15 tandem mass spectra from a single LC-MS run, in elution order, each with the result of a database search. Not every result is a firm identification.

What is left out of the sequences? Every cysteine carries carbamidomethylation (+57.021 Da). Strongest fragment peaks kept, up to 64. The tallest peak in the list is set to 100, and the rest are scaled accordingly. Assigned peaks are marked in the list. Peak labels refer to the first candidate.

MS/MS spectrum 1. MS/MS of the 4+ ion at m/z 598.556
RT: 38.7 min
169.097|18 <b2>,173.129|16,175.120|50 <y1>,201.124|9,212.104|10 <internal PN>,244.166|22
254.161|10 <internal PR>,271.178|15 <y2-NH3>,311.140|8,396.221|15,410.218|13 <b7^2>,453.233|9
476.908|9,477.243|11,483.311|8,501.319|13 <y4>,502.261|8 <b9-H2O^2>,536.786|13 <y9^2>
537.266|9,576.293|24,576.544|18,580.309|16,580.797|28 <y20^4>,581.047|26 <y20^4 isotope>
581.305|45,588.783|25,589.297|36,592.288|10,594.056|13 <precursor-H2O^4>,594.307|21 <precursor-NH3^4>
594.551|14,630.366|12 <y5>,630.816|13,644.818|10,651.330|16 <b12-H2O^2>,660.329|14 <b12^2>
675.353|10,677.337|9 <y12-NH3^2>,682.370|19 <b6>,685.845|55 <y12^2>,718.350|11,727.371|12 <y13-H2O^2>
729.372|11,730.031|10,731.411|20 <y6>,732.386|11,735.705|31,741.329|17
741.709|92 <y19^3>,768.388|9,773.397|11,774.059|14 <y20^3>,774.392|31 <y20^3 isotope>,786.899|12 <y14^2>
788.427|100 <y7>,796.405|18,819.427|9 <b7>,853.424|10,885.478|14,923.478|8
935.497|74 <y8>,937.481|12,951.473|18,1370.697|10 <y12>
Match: APPRPYHTTPNSHFGTENVLR [0.99]

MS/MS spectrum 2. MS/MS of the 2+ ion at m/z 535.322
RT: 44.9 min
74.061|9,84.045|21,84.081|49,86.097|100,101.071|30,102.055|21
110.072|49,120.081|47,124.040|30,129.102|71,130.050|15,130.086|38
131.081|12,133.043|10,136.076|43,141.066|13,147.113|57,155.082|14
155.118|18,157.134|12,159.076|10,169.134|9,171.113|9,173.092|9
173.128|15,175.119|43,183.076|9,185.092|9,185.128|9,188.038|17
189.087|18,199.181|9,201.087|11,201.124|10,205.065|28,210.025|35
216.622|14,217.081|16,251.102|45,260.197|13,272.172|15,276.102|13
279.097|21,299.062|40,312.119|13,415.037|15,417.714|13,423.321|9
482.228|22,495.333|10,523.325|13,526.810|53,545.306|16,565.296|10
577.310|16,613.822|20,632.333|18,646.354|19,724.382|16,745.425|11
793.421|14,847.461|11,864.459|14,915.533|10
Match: unidentified

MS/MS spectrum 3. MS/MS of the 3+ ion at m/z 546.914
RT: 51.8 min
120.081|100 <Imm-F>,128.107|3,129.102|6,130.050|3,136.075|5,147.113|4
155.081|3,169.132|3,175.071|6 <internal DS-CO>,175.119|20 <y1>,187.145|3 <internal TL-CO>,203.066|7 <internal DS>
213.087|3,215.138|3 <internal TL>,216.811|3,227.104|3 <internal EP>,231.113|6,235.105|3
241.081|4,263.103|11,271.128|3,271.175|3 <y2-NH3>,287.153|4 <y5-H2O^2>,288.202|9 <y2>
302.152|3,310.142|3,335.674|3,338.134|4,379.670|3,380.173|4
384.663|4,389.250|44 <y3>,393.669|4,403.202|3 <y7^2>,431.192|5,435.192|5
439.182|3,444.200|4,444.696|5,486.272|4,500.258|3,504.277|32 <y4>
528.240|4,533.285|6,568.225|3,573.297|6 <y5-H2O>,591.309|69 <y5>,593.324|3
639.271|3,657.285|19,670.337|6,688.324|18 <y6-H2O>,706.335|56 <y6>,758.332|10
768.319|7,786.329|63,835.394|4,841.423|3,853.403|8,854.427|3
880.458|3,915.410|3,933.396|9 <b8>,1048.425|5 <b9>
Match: FAMEPEEVDSDTLR [0.75]

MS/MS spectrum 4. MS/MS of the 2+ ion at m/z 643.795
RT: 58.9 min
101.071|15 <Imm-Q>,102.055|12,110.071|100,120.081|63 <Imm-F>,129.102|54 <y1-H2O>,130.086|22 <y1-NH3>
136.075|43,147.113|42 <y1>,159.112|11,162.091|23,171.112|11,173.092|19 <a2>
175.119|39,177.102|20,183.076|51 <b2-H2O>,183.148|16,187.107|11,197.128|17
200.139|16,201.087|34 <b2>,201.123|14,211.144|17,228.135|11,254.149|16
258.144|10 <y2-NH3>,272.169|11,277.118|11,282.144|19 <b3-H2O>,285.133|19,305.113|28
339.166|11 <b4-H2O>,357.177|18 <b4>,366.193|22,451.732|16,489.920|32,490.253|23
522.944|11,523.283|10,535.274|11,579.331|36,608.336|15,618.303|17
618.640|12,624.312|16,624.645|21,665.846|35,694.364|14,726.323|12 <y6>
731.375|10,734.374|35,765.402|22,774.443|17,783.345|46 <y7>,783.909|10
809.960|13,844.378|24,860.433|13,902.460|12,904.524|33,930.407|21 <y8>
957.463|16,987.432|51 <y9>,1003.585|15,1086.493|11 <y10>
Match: (+42.01)-ASVGFGGSCFQK [0.85]

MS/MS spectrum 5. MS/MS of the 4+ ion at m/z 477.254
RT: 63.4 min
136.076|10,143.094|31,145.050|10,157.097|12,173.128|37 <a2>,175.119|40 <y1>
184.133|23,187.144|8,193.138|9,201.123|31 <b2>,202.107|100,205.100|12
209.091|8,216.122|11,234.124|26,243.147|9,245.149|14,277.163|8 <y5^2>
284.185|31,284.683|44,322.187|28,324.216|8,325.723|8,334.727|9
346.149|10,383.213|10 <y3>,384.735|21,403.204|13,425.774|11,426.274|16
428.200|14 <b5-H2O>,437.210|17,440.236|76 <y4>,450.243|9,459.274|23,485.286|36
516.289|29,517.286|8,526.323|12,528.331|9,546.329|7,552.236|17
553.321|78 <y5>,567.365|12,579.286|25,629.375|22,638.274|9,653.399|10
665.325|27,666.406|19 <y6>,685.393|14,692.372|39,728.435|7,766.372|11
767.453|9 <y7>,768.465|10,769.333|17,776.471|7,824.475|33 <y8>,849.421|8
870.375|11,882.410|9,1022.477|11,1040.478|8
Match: VTMGGDHSLAIGTIIGHAR [0.90]

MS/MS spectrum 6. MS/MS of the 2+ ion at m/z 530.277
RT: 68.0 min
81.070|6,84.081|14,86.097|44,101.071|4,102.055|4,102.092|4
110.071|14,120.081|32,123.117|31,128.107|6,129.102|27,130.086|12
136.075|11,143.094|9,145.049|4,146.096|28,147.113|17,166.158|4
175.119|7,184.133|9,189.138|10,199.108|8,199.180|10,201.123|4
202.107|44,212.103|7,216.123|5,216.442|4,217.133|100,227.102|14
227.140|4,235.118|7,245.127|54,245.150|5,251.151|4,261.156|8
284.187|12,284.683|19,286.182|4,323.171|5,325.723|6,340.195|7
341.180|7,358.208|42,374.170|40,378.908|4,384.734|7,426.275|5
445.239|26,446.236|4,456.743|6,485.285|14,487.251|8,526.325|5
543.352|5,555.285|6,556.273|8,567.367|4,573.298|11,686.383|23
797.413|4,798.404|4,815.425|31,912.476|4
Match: no confident match

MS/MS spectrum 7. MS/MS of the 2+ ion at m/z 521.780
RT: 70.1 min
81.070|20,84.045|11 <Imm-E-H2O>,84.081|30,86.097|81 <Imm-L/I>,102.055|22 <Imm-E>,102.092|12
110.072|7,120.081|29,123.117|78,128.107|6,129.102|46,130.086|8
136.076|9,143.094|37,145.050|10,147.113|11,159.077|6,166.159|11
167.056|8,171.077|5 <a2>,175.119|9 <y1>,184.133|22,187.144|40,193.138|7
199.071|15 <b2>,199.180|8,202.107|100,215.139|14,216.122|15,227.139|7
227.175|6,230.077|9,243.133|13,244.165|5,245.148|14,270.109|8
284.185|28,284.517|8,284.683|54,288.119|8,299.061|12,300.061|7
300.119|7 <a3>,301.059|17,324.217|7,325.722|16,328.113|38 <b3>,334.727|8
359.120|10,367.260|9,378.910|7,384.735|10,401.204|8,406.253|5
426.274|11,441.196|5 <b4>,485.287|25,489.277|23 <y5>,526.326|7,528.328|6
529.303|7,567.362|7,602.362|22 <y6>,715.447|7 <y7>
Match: (+26.02)-DGEIIGLSGR [0.65]

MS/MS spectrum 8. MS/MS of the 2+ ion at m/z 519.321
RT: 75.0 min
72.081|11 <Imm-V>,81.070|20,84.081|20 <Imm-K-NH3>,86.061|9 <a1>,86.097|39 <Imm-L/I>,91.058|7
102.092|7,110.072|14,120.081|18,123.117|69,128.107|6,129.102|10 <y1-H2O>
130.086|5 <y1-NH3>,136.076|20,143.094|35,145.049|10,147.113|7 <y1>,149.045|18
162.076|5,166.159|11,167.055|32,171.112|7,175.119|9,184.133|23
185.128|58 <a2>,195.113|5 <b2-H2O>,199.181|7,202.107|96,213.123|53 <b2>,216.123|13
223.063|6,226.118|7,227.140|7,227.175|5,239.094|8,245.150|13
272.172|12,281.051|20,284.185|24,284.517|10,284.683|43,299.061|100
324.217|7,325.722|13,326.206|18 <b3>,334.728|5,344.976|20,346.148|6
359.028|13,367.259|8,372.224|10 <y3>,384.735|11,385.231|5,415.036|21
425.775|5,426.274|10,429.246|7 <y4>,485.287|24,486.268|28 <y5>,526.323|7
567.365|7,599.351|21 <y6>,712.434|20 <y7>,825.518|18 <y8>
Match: (+42.01)-AVILIGGPQK [0.75]

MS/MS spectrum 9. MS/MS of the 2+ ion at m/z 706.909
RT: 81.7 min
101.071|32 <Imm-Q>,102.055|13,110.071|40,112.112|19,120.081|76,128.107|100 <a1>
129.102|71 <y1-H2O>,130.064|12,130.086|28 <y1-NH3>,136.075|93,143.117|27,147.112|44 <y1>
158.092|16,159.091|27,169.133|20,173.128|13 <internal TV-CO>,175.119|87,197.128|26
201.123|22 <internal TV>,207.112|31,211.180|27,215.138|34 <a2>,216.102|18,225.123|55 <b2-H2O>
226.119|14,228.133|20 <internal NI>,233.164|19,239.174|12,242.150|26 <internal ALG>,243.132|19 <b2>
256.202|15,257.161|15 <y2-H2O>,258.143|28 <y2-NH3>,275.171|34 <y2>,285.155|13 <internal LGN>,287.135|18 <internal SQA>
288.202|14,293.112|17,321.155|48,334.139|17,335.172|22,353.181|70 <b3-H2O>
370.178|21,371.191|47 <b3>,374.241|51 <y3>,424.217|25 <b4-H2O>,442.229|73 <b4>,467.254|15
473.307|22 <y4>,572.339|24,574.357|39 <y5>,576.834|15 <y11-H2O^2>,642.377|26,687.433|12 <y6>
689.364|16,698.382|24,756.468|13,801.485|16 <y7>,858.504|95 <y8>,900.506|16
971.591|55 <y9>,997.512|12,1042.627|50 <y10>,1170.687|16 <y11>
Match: (+42.01)-LSQALGNITVVQK [0.85]

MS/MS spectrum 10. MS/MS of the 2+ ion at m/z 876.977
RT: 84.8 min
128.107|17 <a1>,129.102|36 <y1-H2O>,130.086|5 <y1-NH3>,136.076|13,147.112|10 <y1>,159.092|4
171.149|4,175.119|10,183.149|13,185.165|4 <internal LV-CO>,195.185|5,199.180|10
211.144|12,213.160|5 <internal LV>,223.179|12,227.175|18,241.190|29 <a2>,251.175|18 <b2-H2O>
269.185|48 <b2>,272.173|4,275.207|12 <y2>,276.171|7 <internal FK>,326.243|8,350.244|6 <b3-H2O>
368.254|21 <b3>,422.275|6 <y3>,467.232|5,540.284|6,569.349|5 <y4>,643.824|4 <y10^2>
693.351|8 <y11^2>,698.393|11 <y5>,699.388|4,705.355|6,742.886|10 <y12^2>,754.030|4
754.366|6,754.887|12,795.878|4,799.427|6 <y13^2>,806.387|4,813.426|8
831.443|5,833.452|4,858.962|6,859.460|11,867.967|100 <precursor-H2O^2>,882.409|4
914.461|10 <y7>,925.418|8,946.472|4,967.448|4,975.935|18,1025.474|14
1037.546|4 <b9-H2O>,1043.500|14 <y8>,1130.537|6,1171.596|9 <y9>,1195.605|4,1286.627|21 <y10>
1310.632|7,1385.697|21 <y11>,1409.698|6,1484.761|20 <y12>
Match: (+42.01)-LLVVDKETDEFFKK [0.80]

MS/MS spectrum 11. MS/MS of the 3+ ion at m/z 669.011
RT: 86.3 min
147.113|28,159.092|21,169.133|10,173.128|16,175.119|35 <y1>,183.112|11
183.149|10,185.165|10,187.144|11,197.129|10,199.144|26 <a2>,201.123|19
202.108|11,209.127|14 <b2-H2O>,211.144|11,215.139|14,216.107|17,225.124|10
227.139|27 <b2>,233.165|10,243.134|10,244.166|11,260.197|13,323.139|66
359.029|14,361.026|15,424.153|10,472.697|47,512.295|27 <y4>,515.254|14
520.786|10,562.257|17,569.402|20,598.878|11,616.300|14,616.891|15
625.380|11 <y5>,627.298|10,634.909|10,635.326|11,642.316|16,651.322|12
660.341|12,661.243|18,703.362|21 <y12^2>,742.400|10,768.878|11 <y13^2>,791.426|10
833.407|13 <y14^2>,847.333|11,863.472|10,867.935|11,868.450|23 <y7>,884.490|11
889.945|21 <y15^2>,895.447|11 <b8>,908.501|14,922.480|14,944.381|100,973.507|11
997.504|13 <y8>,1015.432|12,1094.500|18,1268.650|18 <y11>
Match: (+26.02)-ISIEMHGTLEDQLSHLR [0.80]

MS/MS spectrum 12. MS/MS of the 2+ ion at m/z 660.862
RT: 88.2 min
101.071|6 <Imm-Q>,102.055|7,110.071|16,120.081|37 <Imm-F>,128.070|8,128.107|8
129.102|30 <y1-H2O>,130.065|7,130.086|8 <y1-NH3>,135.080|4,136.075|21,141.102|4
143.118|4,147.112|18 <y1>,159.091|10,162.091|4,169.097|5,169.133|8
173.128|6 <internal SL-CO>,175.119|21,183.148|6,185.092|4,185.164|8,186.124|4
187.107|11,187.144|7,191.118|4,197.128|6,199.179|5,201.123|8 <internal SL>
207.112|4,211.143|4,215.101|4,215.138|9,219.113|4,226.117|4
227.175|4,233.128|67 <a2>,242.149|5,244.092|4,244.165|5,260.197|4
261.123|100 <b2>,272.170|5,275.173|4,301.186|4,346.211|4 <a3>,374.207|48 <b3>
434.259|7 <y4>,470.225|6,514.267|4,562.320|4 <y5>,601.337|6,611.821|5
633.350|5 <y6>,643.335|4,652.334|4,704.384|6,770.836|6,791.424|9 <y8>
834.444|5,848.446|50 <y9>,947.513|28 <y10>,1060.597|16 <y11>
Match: (+26.02)-SFLVGSAAQSLSK [0.75]

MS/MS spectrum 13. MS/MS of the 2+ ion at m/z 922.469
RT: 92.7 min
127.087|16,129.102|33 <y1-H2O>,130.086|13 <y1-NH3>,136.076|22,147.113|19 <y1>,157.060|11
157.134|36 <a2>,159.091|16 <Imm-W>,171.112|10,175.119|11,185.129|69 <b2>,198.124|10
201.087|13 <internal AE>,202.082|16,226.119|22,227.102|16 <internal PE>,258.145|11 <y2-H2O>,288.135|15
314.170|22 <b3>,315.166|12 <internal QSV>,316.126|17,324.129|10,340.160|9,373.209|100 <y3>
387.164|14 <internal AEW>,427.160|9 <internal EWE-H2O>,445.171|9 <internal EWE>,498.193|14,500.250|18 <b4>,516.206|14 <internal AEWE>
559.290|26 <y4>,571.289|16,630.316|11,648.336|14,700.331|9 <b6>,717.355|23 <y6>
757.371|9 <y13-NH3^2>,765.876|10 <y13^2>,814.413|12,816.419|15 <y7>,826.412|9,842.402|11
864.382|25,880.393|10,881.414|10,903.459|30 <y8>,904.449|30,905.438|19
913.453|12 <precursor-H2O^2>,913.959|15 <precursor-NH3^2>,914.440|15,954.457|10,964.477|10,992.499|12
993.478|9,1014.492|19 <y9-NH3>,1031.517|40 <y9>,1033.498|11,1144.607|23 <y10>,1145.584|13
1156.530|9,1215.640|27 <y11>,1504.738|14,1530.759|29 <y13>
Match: LAEWEAIQSVSAWPEK [0.75]

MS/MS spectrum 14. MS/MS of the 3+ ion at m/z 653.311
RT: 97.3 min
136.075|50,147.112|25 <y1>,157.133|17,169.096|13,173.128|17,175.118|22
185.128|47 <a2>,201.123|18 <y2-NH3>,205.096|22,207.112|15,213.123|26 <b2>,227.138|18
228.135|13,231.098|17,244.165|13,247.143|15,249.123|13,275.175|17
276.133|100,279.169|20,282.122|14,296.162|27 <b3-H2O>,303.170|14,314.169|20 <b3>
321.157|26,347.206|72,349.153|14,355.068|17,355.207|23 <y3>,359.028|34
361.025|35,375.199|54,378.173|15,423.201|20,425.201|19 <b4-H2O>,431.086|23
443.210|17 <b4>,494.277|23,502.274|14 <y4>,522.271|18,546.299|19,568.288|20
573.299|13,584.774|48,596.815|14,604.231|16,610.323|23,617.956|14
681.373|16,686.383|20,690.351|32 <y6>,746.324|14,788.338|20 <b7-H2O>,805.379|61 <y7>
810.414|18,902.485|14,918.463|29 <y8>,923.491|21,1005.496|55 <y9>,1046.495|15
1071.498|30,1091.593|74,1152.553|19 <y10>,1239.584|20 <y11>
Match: (+42.01)-VATEFESFSLDSTFHAK [0.85]

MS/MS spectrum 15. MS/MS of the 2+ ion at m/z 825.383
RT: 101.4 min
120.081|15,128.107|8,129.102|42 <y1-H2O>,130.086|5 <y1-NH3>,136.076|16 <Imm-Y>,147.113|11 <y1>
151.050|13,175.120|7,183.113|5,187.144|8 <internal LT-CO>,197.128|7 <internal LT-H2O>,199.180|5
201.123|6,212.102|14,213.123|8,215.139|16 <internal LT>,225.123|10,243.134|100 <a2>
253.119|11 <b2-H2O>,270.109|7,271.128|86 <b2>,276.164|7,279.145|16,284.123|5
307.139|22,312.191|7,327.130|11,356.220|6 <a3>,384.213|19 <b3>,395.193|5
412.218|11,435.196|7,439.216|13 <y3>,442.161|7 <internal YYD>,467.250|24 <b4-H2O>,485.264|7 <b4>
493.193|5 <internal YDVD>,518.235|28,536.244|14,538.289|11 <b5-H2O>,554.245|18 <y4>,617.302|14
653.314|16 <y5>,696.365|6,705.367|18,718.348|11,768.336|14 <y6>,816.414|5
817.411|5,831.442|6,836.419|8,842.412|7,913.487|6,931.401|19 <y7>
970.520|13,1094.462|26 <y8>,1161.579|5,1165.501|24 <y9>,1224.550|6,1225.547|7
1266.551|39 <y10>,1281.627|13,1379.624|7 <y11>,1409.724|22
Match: (+42.01)-DLLTAYYDVDYEK [0.80]

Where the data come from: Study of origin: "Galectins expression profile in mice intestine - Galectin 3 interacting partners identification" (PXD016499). The biological material was derived from Mus musculus. The sample: strain: C57BL/6; material: jejunum enterocytes. Cleaved with trypsin. Method used for fragmentation: HCD.